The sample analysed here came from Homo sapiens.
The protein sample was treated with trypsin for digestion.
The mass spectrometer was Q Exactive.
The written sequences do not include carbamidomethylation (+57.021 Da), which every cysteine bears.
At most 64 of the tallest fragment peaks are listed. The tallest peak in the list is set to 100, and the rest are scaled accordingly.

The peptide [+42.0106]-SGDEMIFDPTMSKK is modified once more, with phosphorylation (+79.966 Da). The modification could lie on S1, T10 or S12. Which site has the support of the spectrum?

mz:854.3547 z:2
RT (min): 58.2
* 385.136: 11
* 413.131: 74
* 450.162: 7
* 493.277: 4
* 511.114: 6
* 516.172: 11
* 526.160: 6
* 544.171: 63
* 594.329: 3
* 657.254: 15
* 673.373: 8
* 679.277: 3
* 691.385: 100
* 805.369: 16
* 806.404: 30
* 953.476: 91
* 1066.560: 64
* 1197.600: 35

The site turns out to be S1: [+42.0106]-S[+79.9663]GDEMIFDPTMSKK. y6 at 691.385, y8 at 953.476 and y9 at 1066.560 can be matched with the modification on S1, but not with it on T10. Ion(s) y6 at 691.385, y8 at 953.476 and y9 at 1066.560: match for S1, no match for S12.

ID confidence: 0.99
Annotation:
- y4, 493.28
- y5, 594.33
- y6, 691.39
- y7, 806.40
- y8, 953.48
- y9, 1066.56
- y10, 1197.60
- b4, 511.11
- y6-H2O, 673.37
- b4-H3PO4, 413.13
- b5-H3PO4, 544.17
- b6-H3PO4, 657.25
- parent-H3PO4(2+), 805.37